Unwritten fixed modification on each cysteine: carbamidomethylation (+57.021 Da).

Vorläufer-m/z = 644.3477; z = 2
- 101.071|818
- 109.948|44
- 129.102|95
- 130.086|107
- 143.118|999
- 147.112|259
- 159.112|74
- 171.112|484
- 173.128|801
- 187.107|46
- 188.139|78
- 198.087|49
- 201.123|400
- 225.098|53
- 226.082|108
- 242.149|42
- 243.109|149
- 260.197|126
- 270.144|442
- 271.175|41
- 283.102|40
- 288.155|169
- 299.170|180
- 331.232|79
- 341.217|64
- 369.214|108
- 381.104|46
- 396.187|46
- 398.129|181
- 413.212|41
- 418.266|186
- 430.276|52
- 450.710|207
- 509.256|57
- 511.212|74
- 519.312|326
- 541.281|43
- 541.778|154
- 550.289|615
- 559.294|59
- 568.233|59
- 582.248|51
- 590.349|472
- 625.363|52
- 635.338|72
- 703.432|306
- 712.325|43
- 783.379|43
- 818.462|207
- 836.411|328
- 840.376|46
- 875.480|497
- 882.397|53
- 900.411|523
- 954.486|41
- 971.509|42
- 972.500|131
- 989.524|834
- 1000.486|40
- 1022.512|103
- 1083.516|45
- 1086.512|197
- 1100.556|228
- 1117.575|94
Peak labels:
  101.071 Q immonium
  129.102 y1-H2O
  130.086 y1-NH3
  143.118 a2
  147.112 y1
  171.112 b2
  242.149 internal-LQ
  243.109 internal-QN
  260.197 y2
  271.175 a3
  299.170 b3
  331.232 y3
  396.187 b4-NH3
  413.212 b4
  418.266 y4
  519.312 y5
  550.289 y11-H2O^2
  559.294 y11^2
  568.233 b6-NH3
  590.349 y6
  635.338 p-H2O^2
  703.432 y7
  818.462 y8
  875.480 y9
  971.509 y10-H2O
  972.500 y10-NH3
  989.524 y10
  1100.556 y11-NH3
  1117.575 y11
Leading candidate: GLQNGDLATSAIK
Probability correct: 0.99
Next best: none
Modifications: none | Elemental formula: C54H94N16O20 | Calculated mass: 1286.6830 Da | Precursor mass error: -1.7 ppm | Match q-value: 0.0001 | From protein: glutamate synthase (ferredoxin) (AXG93_3217s1470, A0A176VWF3) | Residues: 1052-1064 | Precursor neutral mass: 1286.681 Da | Order taken from the database: G1-L2
Likely also present: TVSVPFM(ox)TSSSK/2 at m/z 643.82, with b2 201.123, b3 288.155, y5 509.256, y8 900.411, y10 1086.512

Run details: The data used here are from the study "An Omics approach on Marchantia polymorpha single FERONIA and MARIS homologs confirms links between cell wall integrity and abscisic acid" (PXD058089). Sample species: Marchantia polymorpha. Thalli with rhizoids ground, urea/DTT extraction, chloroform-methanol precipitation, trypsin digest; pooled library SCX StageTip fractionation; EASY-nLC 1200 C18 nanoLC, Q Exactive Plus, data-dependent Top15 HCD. Conditions of this sample: run type: fraction series; material: thallus with rhizoids; pooled conditions: Tak-1, Tak-2, Mpfer-1, Mpmri-1; extract: strong cation exchange fractionation; fraction: SCX fraction 5. Digest: trypsin. The peptide ions were fragmented by HCD; the mass spectrometer was Q Exactive Plus.